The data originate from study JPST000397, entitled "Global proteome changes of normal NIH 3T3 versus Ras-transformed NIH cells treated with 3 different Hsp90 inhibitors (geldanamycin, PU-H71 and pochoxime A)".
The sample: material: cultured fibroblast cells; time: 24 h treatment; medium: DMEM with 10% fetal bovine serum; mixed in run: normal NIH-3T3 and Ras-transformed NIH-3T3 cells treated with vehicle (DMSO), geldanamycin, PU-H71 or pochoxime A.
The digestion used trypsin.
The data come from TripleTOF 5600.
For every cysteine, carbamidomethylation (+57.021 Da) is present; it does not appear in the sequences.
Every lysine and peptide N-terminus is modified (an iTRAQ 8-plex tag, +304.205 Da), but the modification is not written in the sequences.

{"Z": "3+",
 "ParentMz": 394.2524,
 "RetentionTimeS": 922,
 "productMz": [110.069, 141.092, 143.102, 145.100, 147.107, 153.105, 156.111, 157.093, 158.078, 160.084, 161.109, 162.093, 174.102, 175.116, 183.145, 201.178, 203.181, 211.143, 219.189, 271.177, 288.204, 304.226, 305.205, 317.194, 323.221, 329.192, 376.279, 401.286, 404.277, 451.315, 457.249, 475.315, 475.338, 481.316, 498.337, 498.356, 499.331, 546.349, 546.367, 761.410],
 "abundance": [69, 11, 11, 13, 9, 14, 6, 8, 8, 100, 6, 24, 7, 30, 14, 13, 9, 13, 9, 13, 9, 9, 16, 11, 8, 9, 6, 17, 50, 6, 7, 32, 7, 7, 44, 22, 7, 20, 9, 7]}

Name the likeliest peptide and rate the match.
VAAHPILR - 0.99

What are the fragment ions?
110.069 = immonium H, 175.116 = y1, 211.143 = internal-PI, 271.177 = y2-17, 288.204 = y2, 376.279 = a1, 401.286 = y3, 404.277 = b1, 475.315 = b2, 481.316 = y4-17, 498.337 = y4, 546.349 = b3